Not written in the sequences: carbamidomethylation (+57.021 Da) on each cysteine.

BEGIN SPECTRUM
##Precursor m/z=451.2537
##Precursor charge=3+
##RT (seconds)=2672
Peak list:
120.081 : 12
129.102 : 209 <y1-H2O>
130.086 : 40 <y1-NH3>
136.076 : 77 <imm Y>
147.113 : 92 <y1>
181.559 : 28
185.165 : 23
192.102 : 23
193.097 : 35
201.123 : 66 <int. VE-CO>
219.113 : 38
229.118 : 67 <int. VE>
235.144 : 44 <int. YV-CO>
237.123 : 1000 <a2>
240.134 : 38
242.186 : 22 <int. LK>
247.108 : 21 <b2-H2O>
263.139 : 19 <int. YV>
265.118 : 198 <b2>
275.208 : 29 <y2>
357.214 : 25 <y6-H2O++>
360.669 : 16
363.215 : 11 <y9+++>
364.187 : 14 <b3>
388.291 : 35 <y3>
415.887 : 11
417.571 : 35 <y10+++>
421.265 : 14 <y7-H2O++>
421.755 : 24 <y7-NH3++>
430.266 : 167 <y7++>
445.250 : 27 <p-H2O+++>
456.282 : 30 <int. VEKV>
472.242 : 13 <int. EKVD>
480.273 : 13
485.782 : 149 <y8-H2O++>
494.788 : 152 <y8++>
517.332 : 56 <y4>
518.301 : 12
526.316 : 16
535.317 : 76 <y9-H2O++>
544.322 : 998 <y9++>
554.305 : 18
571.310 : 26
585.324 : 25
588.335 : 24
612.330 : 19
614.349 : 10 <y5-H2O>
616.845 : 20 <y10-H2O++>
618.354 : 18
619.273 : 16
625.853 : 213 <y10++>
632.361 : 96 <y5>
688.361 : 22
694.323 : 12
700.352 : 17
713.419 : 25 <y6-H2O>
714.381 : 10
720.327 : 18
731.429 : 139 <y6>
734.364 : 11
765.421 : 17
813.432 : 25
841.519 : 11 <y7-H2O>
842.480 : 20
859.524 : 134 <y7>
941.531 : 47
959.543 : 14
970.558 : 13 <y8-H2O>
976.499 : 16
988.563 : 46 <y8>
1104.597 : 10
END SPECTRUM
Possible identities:
#1 TYVEKVDELKK [0.99]
Elemental formula: C61H102N14O20
Calculated mass: 1350.7395 Da
Protein match: Acyl-CoA-binding protein (Dbi, P31786)
Species: Mus musculus

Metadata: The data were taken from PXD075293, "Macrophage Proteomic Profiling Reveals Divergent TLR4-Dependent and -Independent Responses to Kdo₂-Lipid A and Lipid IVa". The sample was taken from Mus musculus. Immortalized mouse bone-marrow-derived macrophages were stimulated with hexa-acylated Kdo2-lipid A or tetra-acylated lipid IVa extracellularly, by transfection, or by Pam3CSK4 priming followed by transfection (non-canonical inflammasome stimulation), and profiled by label-free proteomics. These runs are a pilot comparing acyloxyacyl hydrolase (AOAH) knockout and wild-type macrophages under double stimulation with Kdo2-lipid A. The sample: strain: immortalized bone-marrow-derived macrophages (iBMDM); material: cells; genotype: wild type; treatment: Pam3CSK4 priming then transfected Kdo2-lipid A (double stimulation); time: 6 h priming then 24 h transfection. The proteins had been digested by trypsin. Fragmentation by HCD; spectra measured on LTQ Orbitrap Elite.